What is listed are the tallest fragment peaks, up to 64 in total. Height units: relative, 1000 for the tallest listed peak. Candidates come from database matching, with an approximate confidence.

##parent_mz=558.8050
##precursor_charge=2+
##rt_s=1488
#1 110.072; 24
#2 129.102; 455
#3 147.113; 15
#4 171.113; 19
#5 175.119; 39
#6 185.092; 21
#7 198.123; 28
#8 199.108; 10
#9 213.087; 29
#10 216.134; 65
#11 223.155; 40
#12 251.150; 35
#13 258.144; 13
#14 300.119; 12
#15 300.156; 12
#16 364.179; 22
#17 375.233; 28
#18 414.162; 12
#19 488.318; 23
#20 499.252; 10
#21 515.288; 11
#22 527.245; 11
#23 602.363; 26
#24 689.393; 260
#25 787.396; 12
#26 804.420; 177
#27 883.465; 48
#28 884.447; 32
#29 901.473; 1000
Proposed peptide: SKPDSNLSIR
Match confidence: 0.99
Next best: -
Mods: none
Calculated mass: 1115.5935 Da
Protein: Titin (Ttn, A2ASS6)
Measured neutral mass: 1115.595 Da
Identified fragments: 175.119 y1, 185.092 internal PD-28, 198.123 b2-18, 199.108 b2-17, 213.087 internal PD, 216.134 b2, 300.119 internal PDS, 375.233 y3, 414.162 internal PDSN, 488.318 y4, 515.288 y9^2+, 527.245 internal PDSNL, 602.363 y5, 689.393 y6, 787.396 y7-17, 804.420 y7, 883.465 y8-18, 884.447 y8-17, 901.473 y8

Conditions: Taxonomy: Mus musculus. Sample details: material: heart. Protease for the digest: trypsin. Acquisition instrument: Q Exactive.